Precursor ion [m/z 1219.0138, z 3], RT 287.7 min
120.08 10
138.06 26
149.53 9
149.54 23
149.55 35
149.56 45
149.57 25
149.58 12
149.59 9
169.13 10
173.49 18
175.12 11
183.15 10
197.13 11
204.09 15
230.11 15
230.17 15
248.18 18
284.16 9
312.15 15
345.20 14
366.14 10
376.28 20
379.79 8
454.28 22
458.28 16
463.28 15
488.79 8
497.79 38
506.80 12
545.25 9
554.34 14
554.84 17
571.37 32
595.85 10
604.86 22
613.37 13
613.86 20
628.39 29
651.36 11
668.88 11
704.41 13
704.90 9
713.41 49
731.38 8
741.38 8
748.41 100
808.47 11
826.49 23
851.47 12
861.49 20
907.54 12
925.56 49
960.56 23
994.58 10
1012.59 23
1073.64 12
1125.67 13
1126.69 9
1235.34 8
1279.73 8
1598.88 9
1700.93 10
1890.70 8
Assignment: (+229.16)-DLLGPTVSLTQAAFTPIPVDTSQIVLPPHLER
How sure: 0.90
Also possible: none in contention
Formula: C164[13C]4H273N40[15N]O49
Matched intensity: 41%
Backbone bonds with an ion: 15 of 31
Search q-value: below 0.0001
Precursor neutral mass: 3654.020 Da
Assigned peaks: [(120.08, "Imm-F"), (175.12, "y1"), (230.17, "intact tag"), (312.15, "internal PVD"), (345.20, "b1"), (458.28, "b2"), (571.37, "b3"), (628.39, "b4"), (651.36, "y5"), (731.38, "y6-NH3"), (748.41, "y6"), (808.47, "b6-H2O"), (826.49, "b6"), (861.49, "y7"), (907.54, "b7-H2O"), (925.56, "b7"), (960.56, "y8"), (994.58, "b8-H2O"), (1012.59, "b8"), (1073.64, "y9"), (1125.67, "b9"), (1700.93, "y15")]

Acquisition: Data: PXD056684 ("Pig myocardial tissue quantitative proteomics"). The sample was prepared from Sus scrofa domesticus. Conditions of this sample: strain: Large White; material: myocardial tissue. Peptides were produced with trypsin as the protease. Instrument and fragmentation method: Orbitrap Fusion, HCD.